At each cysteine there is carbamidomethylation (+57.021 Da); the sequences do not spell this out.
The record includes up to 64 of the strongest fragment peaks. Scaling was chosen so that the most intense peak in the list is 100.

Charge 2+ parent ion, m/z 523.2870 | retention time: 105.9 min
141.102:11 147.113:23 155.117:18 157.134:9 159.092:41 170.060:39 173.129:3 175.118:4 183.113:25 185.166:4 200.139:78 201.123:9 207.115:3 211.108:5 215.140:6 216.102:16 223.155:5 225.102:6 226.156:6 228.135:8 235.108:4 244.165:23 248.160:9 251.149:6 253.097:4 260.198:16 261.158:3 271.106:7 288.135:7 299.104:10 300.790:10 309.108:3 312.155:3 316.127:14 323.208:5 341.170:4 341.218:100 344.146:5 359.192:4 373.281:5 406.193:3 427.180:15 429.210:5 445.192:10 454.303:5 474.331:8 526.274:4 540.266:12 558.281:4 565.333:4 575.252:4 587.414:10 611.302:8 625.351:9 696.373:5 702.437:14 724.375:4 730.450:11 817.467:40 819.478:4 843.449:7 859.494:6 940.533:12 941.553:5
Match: WELYIPPK
Confidence in the match: strong, 90%
Chemical formula: C53H76N10O12
Calculated monoisotopic mass: 1044.5644 Da
Intensity explained: 32%
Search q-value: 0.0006
Protein: 1,4-alpha-glucan branching enzyme (Gbe1, A0A0G2JTB2)
Taxon: Rattus norvegicus
Measured neutral mass: 1044.559 Da
Assigned peaks: [(147.113, "y1"), (159.092, "Imm-W"), (226.156, "y2-18"), (244.165, "y2"), (288.135, "a2"), (316.127, "b2"), (323.208, "y3-18"), (341.218, "y3"), (429.210, "b3"), (454.303, "y4"), (730.450, "y6"), (859.494, "y7")]

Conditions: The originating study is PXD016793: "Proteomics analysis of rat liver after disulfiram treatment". The sample under study is from Rattus norvegicus. Sample conditions: strain: Sprague-Dawley; material: liver; treatment: disulfiram; dose: 100 mg/kg body weight; medium: standard diet; time: 12 weeks. Protease used: trypsin. MS2 spectra: HCD, acquired on Q Exactive.